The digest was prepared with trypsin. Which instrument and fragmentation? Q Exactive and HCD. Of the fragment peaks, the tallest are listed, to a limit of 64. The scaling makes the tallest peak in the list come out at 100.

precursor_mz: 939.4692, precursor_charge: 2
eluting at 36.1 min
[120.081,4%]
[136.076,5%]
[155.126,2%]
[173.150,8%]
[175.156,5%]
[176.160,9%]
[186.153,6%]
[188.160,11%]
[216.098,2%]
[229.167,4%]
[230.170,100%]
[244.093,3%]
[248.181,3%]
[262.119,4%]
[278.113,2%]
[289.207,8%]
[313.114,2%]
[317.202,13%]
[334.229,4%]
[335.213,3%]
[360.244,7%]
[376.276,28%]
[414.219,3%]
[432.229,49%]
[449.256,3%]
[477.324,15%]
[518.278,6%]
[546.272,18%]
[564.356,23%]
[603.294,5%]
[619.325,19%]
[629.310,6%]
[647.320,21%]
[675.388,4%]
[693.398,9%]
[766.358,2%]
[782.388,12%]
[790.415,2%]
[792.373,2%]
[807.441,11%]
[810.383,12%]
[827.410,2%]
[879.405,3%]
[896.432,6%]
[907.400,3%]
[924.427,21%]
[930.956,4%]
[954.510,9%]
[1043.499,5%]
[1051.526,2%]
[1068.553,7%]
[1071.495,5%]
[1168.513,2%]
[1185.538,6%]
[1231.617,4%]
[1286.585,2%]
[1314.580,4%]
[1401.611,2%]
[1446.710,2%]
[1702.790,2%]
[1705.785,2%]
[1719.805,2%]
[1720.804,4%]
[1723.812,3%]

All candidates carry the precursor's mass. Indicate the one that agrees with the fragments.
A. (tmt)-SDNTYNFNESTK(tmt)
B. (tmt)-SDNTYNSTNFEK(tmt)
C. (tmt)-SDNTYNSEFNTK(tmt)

Option A.

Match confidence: 99%
Interpreted peaks:
mz,ion
230.170,tag ion
432.229,b2
376.276,y1
564.356,y3
647.320,b4
924.427,b6
619.325,a4
546.272,b3
477.324,y2
317.202,b1
782.388,a5
810.383,b5
807.441,y5
954.510,y6
693.398,y4
289.207,a1
1068.553,y7
1185.538,b8
518.278,a3
896.432,a6
629.310,b4-H2O
136.076,immonium Y
1043.499,a7
1071.495,b7
1231.617,y8
120.081,immonium F
1314.580,b9
675.388,y4-H2O
262.119,internal-NF
930.956,parent-NH3^2+
414.219,b2-H2O
244.093,internal-NE
907.400,b6-NH3
278.113,internal-YN
792.373,b5-H2O
790.415,y5-NH3
1446.710,y10
1168.513,b8-NH3
216.098,internal-NT
1051.526,y7-NH3
1286.585,a9
1401.611,b10